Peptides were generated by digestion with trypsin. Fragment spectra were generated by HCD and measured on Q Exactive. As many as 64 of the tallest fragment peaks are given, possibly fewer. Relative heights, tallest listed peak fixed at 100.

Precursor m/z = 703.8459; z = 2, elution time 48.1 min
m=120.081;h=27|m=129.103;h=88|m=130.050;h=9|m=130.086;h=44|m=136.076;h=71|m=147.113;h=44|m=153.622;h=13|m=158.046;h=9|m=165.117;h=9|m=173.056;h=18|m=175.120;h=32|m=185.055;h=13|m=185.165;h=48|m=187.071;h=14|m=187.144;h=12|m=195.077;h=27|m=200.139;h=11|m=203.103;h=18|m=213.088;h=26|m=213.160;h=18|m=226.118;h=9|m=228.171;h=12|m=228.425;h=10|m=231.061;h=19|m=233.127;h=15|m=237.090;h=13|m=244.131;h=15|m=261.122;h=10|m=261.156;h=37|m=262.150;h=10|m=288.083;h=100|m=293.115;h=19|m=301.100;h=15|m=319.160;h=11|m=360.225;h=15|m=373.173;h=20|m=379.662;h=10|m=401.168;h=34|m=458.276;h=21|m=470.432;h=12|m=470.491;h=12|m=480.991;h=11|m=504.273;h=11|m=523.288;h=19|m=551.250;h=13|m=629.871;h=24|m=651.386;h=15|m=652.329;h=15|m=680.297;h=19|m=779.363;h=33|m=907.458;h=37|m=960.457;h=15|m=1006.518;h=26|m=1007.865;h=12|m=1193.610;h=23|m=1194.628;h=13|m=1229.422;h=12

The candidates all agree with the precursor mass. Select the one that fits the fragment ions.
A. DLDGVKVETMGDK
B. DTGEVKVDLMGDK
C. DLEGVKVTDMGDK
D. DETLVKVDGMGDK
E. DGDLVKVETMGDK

E, i.e. DGDLVKVETMGDK.

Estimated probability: 0.99
Ions assigned: y1-H2O (129.103) | y1-NH3 (130.086) | y1 (147.113) | b2 (173.056) | y2-H2O (244.131) | b3 (288.083) | y3 (319.160) | a4 (373.173) | b4 (401.168) | y5 (551.250) | y6 (680.297) | y7 (779.363) | y8 (907.458) | y9 (1006.518)